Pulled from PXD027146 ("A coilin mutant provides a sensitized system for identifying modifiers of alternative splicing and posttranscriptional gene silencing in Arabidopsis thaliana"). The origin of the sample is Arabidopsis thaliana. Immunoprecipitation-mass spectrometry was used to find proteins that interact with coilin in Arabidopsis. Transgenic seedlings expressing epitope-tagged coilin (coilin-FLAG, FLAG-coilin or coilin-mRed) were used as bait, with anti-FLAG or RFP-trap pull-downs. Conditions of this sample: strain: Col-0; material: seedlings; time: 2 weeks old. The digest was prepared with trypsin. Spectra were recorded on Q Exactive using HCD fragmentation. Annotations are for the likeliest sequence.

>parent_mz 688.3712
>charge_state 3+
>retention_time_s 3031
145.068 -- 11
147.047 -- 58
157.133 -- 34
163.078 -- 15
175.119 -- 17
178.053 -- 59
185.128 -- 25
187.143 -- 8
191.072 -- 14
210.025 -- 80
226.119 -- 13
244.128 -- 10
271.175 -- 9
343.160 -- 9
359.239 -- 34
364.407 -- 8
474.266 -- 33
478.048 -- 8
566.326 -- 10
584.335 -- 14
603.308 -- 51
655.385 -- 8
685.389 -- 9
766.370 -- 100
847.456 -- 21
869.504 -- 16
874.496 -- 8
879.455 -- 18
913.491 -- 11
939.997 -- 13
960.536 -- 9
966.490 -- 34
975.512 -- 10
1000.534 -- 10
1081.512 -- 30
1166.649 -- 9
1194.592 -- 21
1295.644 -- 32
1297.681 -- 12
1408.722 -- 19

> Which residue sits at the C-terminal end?
Residue: arginine (R).

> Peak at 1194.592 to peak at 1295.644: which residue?
With a residue mass of 101.048, threonine (T) matches the gap of 101.052.

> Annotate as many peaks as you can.
175.119 (y1), 359.239 (y3), 474.266 (y4), 603.308 (y5), 766.370 (y6), 879.455 (y7), 966.490 (y8), 1081.512 (y9), 1194.592 (y10), 1295.644 (y11), 1408.722 (y12), 939.997 (y17(2+)), 975.512 (y18(2+)), 185.128 (b2), 869.504 (b9), 271.175 (y2-NH3), 1166.649 (b12-H2O), 157.133 (a2), 244.128 (internal DK), 343.160 (internal GGLD)

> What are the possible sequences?
LAGGLDKLTLDSLYEDAIR (confidence 99%)